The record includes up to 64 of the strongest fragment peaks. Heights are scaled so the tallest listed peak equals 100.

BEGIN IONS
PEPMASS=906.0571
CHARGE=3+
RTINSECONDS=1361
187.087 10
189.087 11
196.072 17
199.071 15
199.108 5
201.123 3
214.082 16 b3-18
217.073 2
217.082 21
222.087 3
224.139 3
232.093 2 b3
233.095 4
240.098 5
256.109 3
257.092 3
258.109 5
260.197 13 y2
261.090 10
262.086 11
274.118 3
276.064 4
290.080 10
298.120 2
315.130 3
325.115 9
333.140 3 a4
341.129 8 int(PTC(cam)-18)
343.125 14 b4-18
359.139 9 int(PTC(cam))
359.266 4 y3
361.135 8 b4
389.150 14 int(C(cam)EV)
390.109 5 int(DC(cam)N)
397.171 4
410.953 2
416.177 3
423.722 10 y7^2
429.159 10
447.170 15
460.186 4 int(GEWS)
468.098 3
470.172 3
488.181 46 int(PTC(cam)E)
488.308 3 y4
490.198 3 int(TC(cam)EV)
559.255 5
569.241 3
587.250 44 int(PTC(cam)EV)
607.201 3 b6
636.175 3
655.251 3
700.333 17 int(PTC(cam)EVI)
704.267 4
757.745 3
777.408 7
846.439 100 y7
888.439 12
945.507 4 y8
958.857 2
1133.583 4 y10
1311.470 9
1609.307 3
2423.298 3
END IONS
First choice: GSSEMDC(cam)NDKGEWSSTVPTC(cam)EVIK [good]
Mods: carbamidomethylation on C7 and carbamidomethylation on C20
Calculated monoisotopic mass: 2715.1462 Da
Precursor error: +1.2 ppm
Backbone bonds with an ion: 9 of 23
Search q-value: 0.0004
Order not fixed by the main ion series: G1-S3, M5-D6, C7-S14, S15-T16, P18-C20, I23-K24

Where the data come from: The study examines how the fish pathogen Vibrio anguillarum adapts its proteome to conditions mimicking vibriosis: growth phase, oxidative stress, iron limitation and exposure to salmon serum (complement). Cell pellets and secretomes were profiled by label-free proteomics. Experimental condition: organism: Vibrio anguillarum. Protein cleavage by trypsin. MS2 spectra: HCD, acquired on Q Exactive.